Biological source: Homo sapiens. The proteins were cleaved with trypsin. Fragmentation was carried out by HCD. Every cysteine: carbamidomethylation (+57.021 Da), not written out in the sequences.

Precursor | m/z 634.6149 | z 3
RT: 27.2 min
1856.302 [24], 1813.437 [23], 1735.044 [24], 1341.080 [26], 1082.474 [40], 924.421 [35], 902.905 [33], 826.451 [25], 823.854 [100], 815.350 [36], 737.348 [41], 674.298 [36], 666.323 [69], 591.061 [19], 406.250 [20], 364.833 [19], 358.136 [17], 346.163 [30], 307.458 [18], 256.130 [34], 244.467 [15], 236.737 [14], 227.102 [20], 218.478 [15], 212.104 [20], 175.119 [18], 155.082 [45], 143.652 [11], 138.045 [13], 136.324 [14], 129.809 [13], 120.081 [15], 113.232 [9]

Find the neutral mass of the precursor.
From (m/z − 1.00728) × 3 we get 1900.823 Da.

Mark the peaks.
175.119 = y1 | 666.323 = y5 | 737.348 = y6 | 1082.474 = y9 | 674.298 = y11²⁺ | 823.854 = y14²⁺ | 902.905 = y16²⁺ | 155.082 = b2 | 256.130 = b3 | 815.350 = y14-NH3²⁺ | 120.081 = immonium F

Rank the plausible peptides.
PGTPSDHQSQ[+0.9840]EASQFER
Reliability: strong, 95%

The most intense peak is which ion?
m/z 823.854 is y14²⁺: the last 14 residues (PSDHQSQEASQFER), charge 2+.

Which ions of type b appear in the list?
b2 and b3.